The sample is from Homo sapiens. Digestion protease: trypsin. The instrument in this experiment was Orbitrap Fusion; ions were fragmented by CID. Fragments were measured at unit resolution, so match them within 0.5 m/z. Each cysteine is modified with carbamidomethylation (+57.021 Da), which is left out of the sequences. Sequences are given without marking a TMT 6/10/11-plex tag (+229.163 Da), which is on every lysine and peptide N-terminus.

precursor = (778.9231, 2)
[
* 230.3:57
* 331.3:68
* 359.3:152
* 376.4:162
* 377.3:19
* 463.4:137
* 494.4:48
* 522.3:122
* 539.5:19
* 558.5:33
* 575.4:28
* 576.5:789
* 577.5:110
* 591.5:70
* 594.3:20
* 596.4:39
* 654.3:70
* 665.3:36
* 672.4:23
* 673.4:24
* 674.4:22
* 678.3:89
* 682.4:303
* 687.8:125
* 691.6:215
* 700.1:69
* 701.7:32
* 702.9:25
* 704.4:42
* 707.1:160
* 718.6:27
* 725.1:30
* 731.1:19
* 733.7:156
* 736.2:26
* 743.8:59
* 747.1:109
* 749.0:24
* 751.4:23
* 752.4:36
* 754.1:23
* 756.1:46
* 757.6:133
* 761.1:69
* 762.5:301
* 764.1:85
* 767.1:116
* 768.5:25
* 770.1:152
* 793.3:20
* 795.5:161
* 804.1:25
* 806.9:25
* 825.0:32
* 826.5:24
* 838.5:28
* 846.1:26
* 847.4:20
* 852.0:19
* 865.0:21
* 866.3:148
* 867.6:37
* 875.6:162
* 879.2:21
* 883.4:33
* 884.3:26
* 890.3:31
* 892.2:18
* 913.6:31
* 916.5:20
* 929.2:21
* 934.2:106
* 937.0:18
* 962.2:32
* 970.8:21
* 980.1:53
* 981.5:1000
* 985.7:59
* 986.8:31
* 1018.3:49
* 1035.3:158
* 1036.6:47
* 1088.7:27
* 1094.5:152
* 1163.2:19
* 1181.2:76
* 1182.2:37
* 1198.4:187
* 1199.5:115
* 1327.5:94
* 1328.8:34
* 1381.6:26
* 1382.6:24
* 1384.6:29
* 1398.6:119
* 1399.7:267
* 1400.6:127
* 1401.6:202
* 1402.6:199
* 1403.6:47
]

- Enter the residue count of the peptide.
  Number of residues: 9.

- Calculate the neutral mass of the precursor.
  1555.832 Da [(m/z − 1.00728) × 2].

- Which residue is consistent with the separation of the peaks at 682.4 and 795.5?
  It works out to 113.1, which fits leucine or isoleucine (L/I) (residue mass 113.1).

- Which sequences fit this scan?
  EYCIADLSK (0.99)

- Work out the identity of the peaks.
  376.4 (y1 +K) | 463.4 (y2 +S) | 576.5 (y3 +L) | 691.6 (y4 +D) | 762.5 (y5 +A) | 875.6 (y6 +I) | 359.3 (b1 +E) | 522.3 (b2 +Y) | 682.4 (b3 +C) | 795.5 (b4 +I) | 866.3 (b5 +A) | 981.5 (b6 +D) | 1094.5 (b7 +L) | 673.4 (y4-H2O) | 331.3 (a1) | 494.4 (a2) | 654.3 (a3) | 770.1 (precursor-H2O++) | 377.3 (y1 M+1) | 577.5 (y3 M+1)

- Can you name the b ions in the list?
  b1, b2, b3, b4, b5, b6 and b7.

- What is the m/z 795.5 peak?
  The ion at m/z 795.5 is b4, corresponding to the first 4 residues (EYCI), charge 1+.